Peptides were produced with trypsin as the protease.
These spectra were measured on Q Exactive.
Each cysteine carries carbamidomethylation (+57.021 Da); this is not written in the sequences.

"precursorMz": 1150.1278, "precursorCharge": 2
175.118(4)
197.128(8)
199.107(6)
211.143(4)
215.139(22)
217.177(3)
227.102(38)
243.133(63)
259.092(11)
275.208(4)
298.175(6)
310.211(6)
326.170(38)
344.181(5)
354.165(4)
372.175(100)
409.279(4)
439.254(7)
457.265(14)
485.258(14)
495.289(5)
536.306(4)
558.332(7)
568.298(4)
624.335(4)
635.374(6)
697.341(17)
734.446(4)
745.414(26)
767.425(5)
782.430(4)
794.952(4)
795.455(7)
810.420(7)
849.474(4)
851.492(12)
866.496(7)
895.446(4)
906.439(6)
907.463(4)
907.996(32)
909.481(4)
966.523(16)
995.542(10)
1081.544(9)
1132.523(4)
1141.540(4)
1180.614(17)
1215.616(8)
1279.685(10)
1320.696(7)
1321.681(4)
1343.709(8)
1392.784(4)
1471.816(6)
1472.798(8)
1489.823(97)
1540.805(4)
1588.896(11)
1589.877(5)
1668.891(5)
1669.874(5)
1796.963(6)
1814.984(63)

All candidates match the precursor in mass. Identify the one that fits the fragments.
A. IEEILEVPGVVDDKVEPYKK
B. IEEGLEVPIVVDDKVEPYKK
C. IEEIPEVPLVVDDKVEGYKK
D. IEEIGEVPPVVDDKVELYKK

Candidate C. b and y ions matched: 6 for A, 3 for B, 20 for C and 7 for D.

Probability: 0.99
Fragment ions: 197.128 -> int VP, 199.107 -> int PE-CO, 211.143 -> int IP, 215.139 -> a2, 227.102 -> int PE, 243.133 -> b2, 259.092 -> int EE, 275.208 -> y2, 310.211 -> int VPL, 326.170 -> int PEV, 344.181 -> a3, 354.165 -> b3-H2O, 372.175 -> b3, 409.279 -> int VPLV, 439.254 -> int IPEV, 457.265 -> a4, 485.258 -> b4, 495.289 -> y4, 536.306 -> int PEVPL, 624.335 -> y5, 635.374 -> int PEVPLV, 745.414 -> y13++, 782.430 -> a7, 794.952 -> y14++, 795.455 -> y14++ 13C, 810.420 -> b7, 851.492 -> y7, 907.463 -> b8, 907.996 -> y16++, 966.523 -> y8, 1081.544 -> y9, 1180.614 -> y10, 1279.685 -> y11, 1392.784 -> y12, 1471.816 -> y13-H2O, 1472.798 -> y13-NH3, 1489.823 -> y13, 1588.896 -> y14, 1796.963 -> y16-H2O, 1814.984 -> y16